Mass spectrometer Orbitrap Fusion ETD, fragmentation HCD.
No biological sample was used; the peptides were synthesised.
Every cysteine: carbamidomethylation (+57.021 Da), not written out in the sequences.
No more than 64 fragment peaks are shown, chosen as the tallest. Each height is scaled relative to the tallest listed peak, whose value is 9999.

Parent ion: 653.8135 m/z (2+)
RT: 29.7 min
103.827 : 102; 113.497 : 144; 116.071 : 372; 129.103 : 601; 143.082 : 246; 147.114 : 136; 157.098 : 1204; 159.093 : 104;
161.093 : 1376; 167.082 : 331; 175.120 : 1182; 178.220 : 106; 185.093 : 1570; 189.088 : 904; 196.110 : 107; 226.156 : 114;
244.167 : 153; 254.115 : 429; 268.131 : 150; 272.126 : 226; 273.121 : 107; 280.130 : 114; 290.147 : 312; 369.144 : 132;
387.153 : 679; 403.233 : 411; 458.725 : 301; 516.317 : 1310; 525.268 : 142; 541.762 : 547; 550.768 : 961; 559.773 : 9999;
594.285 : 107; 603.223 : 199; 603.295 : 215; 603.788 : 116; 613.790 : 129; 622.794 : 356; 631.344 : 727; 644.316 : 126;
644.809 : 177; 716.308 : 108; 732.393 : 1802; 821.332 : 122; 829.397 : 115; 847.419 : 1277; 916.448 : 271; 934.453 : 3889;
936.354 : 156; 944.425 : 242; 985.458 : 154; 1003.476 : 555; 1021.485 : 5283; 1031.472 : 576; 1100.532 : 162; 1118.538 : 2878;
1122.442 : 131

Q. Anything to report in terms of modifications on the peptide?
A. No, none.

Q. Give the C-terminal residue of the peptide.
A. Arginine (R)

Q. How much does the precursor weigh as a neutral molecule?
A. By the relation M = (m/z − 1.00728) × 2, M is 1305.612 Da.

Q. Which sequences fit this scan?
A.
1) TSPSSDTDLLDR (99%)

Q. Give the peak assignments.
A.
mz,ion
559.773,y10^2+
1021.485,y9
934.453,y8
1118.538,y10
732.393,y6
185.093,internal SP
161.093,a2
516.317,y4
847.419,y7
157.098,internal SP-CO
175.120,y1
550.768,y10-H2O^2+
189.088,b2
631.344,y5
387.153,internal PSSD
1003.476,y9-H2O
254.115,internal SPS-H2O
403.233,y3
167.082,internal SP-H2O
290.147,y2
458.725,y8-H2O^2+
916.448,y8-H2O
272.126,internal SPS
603.295,y11^2+
603.223,internal PSSDTD
644.809,parent-H2O^2+
1100.532,y10-H2O
268.131,b3-H2O
603.788,y11^2+ isotope
594.285,y11-H2O^2+
273.121,y2-NH3